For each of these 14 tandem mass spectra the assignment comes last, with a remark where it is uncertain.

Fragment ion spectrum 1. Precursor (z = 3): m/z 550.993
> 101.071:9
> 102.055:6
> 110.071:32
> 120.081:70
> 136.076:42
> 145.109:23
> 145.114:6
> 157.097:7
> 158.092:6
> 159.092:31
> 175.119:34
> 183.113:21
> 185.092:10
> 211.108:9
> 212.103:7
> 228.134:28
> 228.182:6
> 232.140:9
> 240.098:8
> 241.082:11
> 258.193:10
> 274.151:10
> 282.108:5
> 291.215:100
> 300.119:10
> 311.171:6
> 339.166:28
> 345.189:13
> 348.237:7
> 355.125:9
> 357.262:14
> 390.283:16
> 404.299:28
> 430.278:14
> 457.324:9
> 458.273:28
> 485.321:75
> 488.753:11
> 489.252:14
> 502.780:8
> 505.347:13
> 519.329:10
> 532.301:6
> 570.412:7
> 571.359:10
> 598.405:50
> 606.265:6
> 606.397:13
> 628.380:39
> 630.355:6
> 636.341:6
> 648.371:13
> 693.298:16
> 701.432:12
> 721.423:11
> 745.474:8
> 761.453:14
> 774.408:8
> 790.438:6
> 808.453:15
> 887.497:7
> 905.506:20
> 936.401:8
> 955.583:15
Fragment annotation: 291.215 y1 +K[iTRAQ4plex], 404.299 y2 +L, 505.347 y3 +T, 606.397 y4 +T, 721.423 y5 +D, 808.453 y6 +S, 905.506 y7 +P, 258.193 b1 +[iTRAQ4plex]-L, 357.262 b2 +V, 485.321 b3 +Q, 598.405 b4 +L, 745.474 b5 +F, 790.438 y6-H2O, 887.497 y7-H2O, 457.324 a3, 570.412 a4, 157.097 internal PS-CO, 185.092 internal PS, 228.134 internal VQ, 282.108 internal PSD-H2O, 300.119 internal PSD, 101.071 immonium Q, 120.081 immonium F, 145.109 whole tag
Best match: [iTRAQ4plex]-LVQLFPSDTTLK[iTRAQ4plex] at M+1
ID confidence: very high, 99%

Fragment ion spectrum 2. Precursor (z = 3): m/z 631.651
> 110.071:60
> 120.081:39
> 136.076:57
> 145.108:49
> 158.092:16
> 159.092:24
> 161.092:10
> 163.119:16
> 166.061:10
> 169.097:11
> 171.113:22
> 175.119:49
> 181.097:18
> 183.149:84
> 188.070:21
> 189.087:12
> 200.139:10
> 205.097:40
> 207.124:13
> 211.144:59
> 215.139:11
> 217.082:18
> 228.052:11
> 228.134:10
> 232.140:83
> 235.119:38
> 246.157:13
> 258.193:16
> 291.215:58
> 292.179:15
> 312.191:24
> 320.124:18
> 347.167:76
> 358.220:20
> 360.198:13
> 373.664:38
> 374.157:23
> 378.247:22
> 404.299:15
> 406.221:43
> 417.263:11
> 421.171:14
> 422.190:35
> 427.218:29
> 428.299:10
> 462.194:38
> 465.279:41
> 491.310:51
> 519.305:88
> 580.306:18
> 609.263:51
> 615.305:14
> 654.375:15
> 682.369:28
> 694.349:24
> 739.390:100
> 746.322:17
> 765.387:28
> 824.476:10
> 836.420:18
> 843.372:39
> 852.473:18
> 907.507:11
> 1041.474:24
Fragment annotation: 175.119 y1 +R, 232.140 y2 +G, 347.167 y3 +D, 462.194 y4 +N[Deamidated], 609.263 y5 +F, 746.322 y6 +H, 373.664 y6(2+), 843.372 y7 +P, 422.190 y7(2+), 1041.474 y9 +PT, 292.179 b1 +[iTRAQ4plex]-F, 406.221 b2 +N, 519.305 b3 +L, 682.369 b4 +Y, 739.390 b5 +G, 852.473 b6 +I, 158.092 y1-NH3, 765.387 b12-NH3(2+), 491.310 a3, 654.375 a4, 824.476 a6, 171.113 internal GI, 183.149 internal IP-CO, 200.139 internal NL-CO, 207.124 internal PH-CO, 211.144 internal IP, 228.134 internal NL, 235.119 internal PH, 312.191 internal IPT, 110.071 immonium H, 120.081 immonium F, 136.076 immonium Y, 145.108 whole tag
Best match: [iTRAQ4plex]-FNLYGIPTPHFN[Deamidated]DGR
ID confidence: very high, 99%

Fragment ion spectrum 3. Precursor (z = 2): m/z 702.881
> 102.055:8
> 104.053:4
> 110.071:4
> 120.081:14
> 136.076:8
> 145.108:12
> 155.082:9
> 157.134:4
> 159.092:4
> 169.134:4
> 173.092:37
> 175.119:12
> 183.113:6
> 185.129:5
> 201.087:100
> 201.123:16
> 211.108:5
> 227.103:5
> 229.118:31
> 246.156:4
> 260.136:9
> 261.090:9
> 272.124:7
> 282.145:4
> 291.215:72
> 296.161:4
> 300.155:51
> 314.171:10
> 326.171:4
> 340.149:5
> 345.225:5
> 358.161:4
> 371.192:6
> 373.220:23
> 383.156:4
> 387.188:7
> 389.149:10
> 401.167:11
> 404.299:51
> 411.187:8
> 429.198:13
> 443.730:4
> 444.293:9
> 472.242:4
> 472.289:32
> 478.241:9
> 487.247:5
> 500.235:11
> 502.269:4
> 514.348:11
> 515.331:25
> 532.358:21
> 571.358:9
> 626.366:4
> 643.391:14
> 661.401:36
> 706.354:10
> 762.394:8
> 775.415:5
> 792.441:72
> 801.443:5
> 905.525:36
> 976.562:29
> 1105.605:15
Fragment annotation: 291.215 y1 +K[iTRAQ4plex], 404.299 y2 +L, 532.358 y3 +Q, 661.401 y4 +E, 792.441 y5 +M, 905.525 y6 +I, 976.562 y7 +A, 1105.605 y8 +E, 201.087 b2 +AE, 300.155 b3 +V, 429.198 b4 +E, 500.235 b5 +A, 514.348 y3-H2O, 515.331 y3-NH3, 643.391 y4-H2O, 775.415 y5-NH3, 282.145 b3-H2O, 411.187 b4-H2O, 173.092 a2, 472.242 a5, 157.134 internal AI-CO, 185.129 internal AI, 201.123 internal EV-CO, 211.108 internal EV-H2O, 229.118 internal EV, 261.090 internal ME, 296.161 internal EAI-H2O, 314.171 internal EAI, 340.149 internal EVE-H2O, 358.161 internal EVE, 371.192 internal EQL, 389.149 internal MEQ, 102.055 immonium E, 104.053 immonium M, 145.108 whole tag
Best match: AEVEAIMEQLK[iTRAQ4plex]
ID confidence: very high, 99%

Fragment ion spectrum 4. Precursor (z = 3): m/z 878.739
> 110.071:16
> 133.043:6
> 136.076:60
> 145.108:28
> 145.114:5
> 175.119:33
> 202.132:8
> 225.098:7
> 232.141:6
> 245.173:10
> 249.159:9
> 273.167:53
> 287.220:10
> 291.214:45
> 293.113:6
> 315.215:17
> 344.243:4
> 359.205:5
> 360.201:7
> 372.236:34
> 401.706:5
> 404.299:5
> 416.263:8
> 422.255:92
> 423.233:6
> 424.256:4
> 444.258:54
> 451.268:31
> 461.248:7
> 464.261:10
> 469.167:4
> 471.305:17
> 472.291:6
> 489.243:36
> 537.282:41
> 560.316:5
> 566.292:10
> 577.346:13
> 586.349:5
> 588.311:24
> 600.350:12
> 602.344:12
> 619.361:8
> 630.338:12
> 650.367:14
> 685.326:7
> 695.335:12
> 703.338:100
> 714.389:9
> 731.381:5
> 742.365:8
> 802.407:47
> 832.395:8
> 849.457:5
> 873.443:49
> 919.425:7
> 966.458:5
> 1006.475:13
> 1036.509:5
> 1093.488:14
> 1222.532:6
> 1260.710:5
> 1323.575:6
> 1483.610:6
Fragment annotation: 175.119 y1 +R, 451.268 y3 +YI, 566.292 y4 +D, 695.335 y5 +E, 832.395 y6 +H, 919.425 y7 +S, 1093.488 y9 +SS, 1222.532 y10 +E, 1323.575 y11 +T, 1483.610 y12 +C[Carbamidomethyl], 232.141 b1 +[iTRAQ4plex]-S, 360.201 b2 +Q, 489.243 b3 +E, 588.311 b4 +V, 703.338 b5 +D, 802.407 b6 +V, 873.443 b7 +A, 1036.509 b8 +Y, 685.326 b5-H2O, 461.248 a3, 560.316 a4, 225.098 internal SH, 469.167 internal SHED, 110.071 immonium H, 133.043 immonium C(cam), 136.076 immonium Y, 145.108 whole tag
Best match: [iTRAQ4plex]-SQEVDVAYIC[Carbamidomethyl]TESSSHEDYIR at M+2
ID confidence: very high, 99%

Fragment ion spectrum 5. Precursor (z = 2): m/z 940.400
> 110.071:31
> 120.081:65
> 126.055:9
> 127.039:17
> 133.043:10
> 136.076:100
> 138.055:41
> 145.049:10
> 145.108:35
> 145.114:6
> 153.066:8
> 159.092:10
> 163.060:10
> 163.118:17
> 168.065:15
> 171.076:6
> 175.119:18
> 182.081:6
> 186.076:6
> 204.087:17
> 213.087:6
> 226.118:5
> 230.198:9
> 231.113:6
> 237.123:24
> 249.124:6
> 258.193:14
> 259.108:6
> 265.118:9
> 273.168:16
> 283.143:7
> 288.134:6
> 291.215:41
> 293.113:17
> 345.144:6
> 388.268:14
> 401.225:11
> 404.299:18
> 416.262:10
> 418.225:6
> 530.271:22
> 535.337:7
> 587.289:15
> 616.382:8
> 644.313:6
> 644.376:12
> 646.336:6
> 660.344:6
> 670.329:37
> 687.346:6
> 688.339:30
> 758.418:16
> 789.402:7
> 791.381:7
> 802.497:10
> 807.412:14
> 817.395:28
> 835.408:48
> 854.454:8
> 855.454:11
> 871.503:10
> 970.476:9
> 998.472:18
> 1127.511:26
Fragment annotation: 182.081 y1 +Y, 345.144 y2 +Y, 273.168 b1 +[iTRAQ4plex]-Q, 401.225 b2 +Q, 530.271 b3 +E, 587.289 b4 +G, 688.339 b5 +T, 835.408 b6 +F, 998.472 b7 +Y, 1127.511 b8 +E, 670.329 b5-H2O, 817.395 b6-H2O, 660.344 a5, 807.412 a6, 970.476 a7, 231.113 internal TF-H2O, 237.123 internal TY-CO, 249.124 internal TF, 265.118 internal TY, 293.113 internal YE, 120.081 immonium F, 133.043 immonium C(cam), 136.076 immonium Y, 145.108 whole tag
Best match: [iTRAQ4plex]-QQEGTFYEFC[Carbamidomethyl]TYY
ID confidence: very high, 99%

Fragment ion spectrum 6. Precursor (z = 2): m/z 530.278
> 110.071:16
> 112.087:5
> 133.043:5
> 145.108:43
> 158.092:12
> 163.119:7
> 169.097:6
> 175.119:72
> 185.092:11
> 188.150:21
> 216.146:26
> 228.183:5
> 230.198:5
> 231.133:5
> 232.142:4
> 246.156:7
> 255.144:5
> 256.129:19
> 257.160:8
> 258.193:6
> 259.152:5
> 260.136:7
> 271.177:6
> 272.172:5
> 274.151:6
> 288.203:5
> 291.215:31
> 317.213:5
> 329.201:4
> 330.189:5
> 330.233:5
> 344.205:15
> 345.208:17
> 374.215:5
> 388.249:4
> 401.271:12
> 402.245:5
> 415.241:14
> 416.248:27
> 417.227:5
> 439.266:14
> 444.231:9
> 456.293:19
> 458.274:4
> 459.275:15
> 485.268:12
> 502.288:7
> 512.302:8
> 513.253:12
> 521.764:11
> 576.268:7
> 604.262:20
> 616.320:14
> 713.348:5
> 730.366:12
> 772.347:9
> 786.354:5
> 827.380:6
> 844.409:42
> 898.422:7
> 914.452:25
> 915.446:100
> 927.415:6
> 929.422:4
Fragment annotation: 175.119 y1 +R, 288.203 y2 +L, 456.293 y4 +PA, 616.320 y5 +C[Carbamidomethyl], 730.366 y6 +N, 844.409 y7 +N, 216.146 b1 +[iTRAQ4plex]-A, 330.189 b2 +N, 444.231 b3 +N, 604.262 b4 +C[Carbamidomethyl], 772.347 b6 +PA, 158.092 y1-NH3, 271.177 y2-NH3, 439.266 y4-NH3, 827.380 y7-NH3, 188.150 a1, 576.268 a4, 521.764 parent-NH3(2+), 112.087 immonium R-NH3, 133.043 immonium C(cam), 145.108 whole tag
Best match: [iTRAQ4plex]-ANNC[Carbamidomethyl]PALR
ID confidence: very high, 99%

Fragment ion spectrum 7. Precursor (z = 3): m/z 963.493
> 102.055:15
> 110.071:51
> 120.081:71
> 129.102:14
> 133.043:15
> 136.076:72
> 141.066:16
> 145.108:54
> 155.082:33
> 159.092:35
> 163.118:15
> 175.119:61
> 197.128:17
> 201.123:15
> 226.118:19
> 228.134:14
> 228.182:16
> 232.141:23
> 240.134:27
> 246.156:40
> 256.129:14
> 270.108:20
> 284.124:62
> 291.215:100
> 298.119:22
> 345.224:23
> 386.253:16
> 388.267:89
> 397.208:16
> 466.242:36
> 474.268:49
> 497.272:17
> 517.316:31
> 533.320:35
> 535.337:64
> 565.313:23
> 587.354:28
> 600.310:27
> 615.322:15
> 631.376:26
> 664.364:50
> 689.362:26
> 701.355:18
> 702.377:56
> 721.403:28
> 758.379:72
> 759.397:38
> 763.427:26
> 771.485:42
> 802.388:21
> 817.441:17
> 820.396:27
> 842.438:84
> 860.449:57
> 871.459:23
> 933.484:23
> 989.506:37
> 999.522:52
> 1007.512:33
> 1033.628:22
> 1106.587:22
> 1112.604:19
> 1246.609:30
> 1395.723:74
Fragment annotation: 175.119 y1 +R, 246.156 y2 +A, 600.310 y6, 701.355 y7 +T, 758.379 y8 +G, 871.459 y9 +L, 999.522 y11 +GA, 1112.604 y12 +L, 1395.723 y15 +PGE, 232.141 b1 +[iTRAQ4plex]-S, 345.224 b2 +I, 474.268 b3 +E, 587.354 b4 +L, 702.377 b5 +D, 759.397 b6 +G, 860.449 b7 +T, 1007.512 b8 +F, 1106.587 b9 +V, 689.362 y15-H2O(2+), 842.438 b7-H2O, 989.506 b8-H2O, 155.082 internal PG, 197.128 internal VP, 226.118 internal GPA, 256.129 internal TGP, 284.124 internal PGE, 397.208 internal PGEL, 102.055 immonium E, 120.081 immonium F, 145.108 whole tag
Best match: [iTRAQ4plex]-SIELDGTFVGTEVPGELGALGTGPAEAR at M+1
ID confidence: very high, 99%

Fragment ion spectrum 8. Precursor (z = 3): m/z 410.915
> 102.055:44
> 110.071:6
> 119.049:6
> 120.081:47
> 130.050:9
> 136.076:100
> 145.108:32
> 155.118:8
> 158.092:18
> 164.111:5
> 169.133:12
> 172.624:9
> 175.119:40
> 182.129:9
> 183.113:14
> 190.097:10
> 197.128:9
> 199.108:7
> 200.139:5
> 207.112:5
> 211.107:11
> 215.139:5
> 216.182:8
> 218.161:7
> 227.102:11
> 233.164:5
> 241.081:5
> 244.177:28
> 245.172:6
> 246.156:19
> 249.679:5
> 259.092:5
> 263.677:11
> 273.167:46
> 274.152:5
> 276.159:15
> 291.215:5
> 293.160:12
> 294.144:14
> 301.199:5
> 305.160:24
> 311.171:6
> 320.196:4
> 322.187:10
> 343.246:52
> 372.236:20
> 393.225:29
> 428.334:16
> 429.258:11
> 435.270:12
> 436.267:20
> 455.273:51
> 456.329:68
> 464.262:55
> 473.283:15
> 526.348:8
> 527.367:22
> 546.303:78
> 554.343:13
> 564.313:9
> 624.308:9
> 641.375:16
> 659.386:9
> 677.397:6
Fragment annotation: none
Best match: no reliable match

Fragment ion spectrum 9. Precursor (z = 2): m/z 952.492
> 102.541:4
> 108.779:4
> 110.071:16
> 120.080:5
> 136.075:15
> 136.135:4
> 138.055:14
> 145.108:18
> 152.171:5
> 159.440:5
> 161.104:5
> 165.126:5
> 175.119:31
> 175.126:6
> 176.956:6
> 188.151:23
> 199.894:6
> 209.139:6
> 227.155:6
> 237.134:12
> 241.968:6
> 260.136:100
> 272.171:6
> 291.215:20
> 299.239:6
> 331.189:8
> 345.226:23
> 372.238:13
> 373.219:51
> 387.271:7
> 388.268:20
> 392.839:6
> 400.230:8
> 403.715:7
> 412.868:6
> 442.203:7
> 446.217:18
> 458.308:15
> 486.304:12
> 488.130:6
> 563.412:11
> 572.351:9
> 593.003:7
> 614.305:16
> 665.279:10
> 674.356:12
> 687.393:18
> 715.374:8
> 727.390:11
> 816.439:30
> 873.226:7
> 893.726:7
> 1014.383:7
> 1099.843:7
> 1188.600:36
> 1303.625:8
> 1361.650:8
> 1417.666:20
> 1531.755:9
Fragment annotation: 175.119 y1 +R, 387.271 y3 +VI, 687.393 y5 +YH, 816.439 y6 +E, 1188.600 y10, 1303.625 y11 +N[Deamidated], 1417.666 y13 +GG, 260.136 b1 +[iTRAQ4plex]-D, 373.219 b2 +I, 486.304 b3 +L, 715.374 b6 +GGN[Deamidated], 345.226 a2, 458.308 a3, 209.139 internal HV-CO, 237.134 internal HV, 110.071 immonium H, 136.075 immonium Y, 145.108 whole tag
Best match: [iTRAQ4plex]-DILGGN[Deamidated]GISDEYHVIR at M+1
ID confidence: high, 90%

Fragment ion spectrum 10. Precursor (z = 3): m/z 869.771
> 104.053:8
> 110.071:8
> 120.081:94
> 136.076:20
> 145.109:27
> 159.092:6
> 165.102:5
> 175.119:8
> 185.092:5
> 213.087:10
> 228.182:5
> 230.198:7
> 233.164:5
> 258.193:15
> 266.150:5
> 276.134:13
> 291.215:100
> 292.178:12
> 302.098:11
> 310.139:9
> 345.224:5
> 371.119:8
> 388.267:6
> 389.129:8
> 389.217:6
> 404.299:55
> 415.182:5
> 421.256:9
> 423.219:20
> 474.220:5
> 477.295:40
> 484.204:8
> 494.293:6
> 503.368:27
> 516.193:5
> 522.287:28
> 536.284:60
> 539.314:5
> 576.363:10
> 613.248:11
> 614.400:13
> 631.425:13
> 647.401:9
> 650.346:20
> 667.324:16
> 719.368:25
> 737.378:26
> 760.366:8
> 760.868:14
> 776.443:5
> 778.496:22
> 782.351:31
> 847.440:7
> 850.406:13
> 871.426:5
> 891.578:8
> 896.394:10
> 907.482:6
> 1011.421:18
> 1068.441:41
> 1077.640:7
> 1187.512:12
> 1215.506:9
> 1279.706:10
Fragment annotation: 291.215 y1 +K[iTRAQ4plex], 404.299 y2 +L, 503.368 y3 +V, 631.425 y4 +Q, 778.496 y5 +F, 891.578 y6 +L, 1077.640 y8 +GE, 1279.706 y10 +SN[Deamidated], 258.193 b1 +[iTRAQ4plex]-I, 421.256 b2 +Y, 536.284 b3 +D, 667.324 b4 +M, 782.351 b5 +D, 896.394 b6 +N, 1011.421 b7 +D, 1068.441 b8 +G, 1215.506 b9 +F, 614.400 y4-NH3, 230.198 a1, 1187.512 a9, 276.134 internal FQ, 302.098 internal N[Deamidated]GE, 389.129 internal SN[Deamidated]GE, 389.217 internal LFQ, 415.182 internal N[Deamidated]GEL, 104.053 immonium M, 120.081 immonium F, 136.076 immonium Y, 145.109 whole tag
Best match: [iTRAQ4plex]-IYDMDNDGFISN[Deamidated]GELFQVLK[iTRAQ4plex]
ID confidence: moderate, 80%
Lower-ranked matches: [iTRAQ4plex]-IYDMDNDGFISNGELFQVLK[iTRAQ4plex] at M+1 (very low, 5%)

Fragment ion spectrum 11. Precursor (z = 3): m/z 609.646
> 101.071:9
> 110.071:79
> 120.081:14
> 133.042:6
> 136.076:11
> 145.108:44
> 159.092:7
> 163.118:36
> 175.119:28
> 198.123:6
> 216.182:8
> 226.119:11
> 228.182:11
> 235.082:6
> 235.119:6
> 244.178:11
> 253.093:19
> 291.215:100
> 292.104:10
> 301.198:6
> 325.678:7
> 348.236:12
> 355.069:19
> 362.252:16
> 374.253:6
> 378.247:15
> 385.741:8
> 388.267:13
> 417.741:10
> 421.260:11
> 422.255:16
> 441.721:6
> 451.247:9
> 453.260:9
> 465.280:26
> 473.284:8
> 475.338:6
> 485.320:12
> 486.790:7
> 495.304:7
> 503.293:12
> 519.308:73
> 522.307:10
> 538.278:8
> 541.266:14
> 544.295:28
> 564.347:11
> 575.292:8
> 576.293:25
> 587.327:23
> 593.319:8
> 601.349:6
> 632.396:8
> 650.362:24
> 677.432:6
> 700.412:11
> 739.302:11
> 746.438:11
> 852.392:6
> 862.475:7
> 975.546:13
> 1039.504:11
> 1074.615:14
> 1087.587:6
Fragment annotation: 175.119 y1 +R, 503.293 y4 +QVT, 650.362 y5 +F, 593.319 b3 +[iTRAQ4plex]-RYE, 1039.504 b7, 576.293 b3-NH3, 101.071 immonium Q, 110.071 immonium H, 120.081 immonium F, 136.076 immonium Y, 145.108 whole tag
Best match: [iTRAQ4plex]-RYEFQGNHFQVTR at M+1
ID confidence: moderate, 65%
Lower-ranked matches: none of these (very low, 35%)

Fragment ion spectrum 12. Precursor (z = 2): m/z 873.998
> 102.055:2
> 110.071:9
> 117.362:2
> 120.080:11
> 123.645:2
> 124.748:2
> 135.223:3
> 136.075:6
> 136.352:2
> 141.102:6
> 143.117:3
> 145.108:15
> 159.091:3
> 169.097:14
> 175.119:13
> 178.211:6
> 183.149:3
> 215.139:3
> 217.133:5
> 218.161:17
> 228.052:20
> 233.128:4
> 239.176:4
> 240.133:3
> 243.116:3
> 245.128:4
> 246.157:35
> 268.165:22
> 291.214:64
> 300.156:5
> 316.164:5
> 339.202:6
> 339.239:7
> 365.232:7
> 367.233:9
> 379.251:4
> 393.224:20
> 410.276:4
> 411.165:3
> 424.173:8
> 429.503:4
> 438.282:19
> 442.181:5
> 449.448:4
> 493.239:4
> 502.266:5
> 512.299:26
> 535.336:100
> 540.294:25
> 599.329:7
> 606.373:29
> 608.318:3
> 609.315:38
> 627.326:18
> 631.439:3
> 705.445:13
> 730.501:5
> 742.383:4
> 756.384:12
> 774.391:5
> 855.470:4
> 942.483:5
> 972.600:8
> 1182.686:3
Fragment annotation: 291.214 y1 +K[iTRAQ4plex], 438.282 y2 +F, 535.336 y3 +P, 606.373 y4 +A, 705.445 y5 +V, 972.600 y8 +PAV, 246.157 b1 +[iTRAQ4plex]-T, 393.224 b2 +F, 540.294 b3 +F, 627.326 b4 +S, 774.391 b5 +F, 942.483 b7 +PA, 609.315 b4-H2O, 756.384 b5-H2O, 218.161 a1, 365.232 a2, 512.299 a3, 599.329 a4, 141.102 internal PA-CO, 169.097 internal PA, 217.133 internal FP-CO, 245.128 internal FP, 268.165 internal PAV, 316.164 internal FPA, 367.233 internal PAVV, 120.080 immonium F, 145.108 whole tag
Best match: [iTRAQ4plex]-TFFSFPAVVAPFK[iTRAQ4plex] at M+1
ID confidence: very high, 99%

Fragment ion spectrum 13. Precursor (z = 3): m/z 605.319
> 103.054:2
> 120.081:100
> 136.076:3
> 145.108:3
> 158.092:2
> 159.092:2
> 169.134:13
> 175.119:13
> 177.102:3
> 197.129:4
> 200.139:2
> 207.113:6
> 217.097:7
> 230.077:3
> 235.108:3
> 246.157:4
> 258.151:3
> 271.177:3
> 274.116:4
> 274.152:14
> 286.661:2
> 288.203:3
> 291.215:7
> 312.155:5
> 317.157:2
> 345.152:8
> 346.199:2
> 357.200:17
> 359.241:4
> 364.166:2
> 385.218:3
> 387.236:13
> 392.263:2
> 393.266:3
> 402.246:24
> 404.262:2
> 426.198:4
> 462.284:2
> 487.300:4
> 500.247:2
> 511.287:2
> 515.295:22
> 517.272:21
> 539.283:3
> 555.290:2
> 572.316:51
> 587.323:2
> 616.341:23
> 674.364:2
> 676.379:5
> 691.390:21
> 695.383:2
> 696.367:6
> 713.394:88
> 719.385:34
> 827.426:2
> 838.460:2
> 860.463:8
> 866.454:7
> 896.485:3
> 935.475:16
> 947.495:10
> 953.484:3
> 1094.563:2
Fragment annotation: 175.119 y1 +R, 288.203 y2 +L, 402.246 y3 +N, 517.272 y4 +D, 616.341 y5 +V, 713.394 y6 +P, 357.200 y6(2+), 860.463 y7 +F, 947.495 y8 +S, 1094.563 y9 +F, 274.152 b1 +[iTRAQ4plex]-E, 387.236 b2 +I, 515.295 b3 +Q, 572.316 b4 +G, 719.385 b5 +F, 866.454 b6 +F, 953.484 b7 +S, 158.092 y1-NH3, 271.177 y2-NH3, 385.218 y3-NH3, 500.247 y4-NH3, 695.383 y6-H2O, 696.367 y6-NH3, 555.290 b4-NH3, 935.475 b7-H2O, 246.157 a1, 359.241 a2, 487.300 a3, 691.390 a5, 838.460 a6, 169.134 internal PV-CO, 197.129 internal PV, 207.113 internal FS-CO, 217.097 internal FS-H2O, 230.077 internal DN, 235.108 internal FS, 312.155 internal PVD, 426.198 internal PVDN, 539.283 internal PVDNL, 120.081 immonium F, 145.108 whole tag
Best match: [iTRAQ4plex]-EIQGFFSFPVDNLR at M+1
ID confidence: very high, 99%

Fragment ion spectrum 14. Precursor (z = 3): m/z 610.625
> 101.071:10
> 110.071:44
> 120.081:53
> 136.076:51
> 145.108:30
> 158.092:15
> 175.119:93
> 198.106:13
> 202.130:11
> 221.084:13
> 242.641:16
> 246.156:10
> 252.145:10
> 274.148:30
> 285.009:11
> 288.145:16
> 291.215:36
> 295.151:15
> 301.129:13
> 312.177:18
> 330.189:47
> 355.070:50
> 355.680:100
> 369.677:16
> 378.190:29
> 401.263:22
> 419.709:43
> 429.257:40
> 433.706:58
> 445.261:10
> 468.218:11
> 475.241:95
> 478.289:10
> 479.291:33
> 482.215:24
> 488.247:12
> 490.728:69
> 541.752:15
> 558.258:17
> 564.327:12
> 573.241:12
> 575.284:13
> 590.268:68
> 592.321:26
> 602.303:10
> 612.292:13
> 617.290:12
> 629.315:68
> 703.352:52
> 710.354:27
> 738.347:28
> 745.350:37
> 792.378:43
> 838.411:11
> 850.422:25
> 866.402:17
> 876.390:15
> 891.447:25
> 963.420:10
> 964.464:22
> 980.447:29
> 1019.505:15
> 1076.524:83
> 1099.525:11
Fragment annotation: 175.119 y1 +R, 312.177 y2 +H, 475.241 y3 +Y, 590.268 y4 +D, 703.352 y5 +L, 850.422 y6 +F, 964.464 y7 +N, 575.284 b3 +[iTRAQ4plex]-RNC[Carbamidomethyl], 288.145 b3(2+), 738.347 b4 +Y, 369.677 b4(2+), 866.402 b5 +Q, 433.706 b5(2+), 980.447 b6 +N, 490.728 b6(2+), 158.092 y1-NH3, 295.151 y2-NH3, 573.241 y4-NH3, 558.258 b3-NH3, 963.420 b6-NH3, 482.215 b6-NH3(2+), 612.292 b8-NH3(2+), 710.354 a4, 838.411 a5, 301.129 internal YH, 101.071 immonium Q, 110.071 immonium H, 120.081 immonium F, 136.076 immonium Y, 145.108 whole tag
Best match: [iTRAQ4plex]-RNC[Carbamidomethyl]YQNFLDYHR
ID confidence: very high, 99%

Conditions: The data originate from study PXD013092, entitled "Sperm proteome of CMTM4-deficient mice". Material from Mus musculus was analysed. Experimental condition: material: sperm; itraq mix: Cmtm4 knockout and wild type. Enzyme used for proteolysis: trypsin. Acquired on Q Exactive.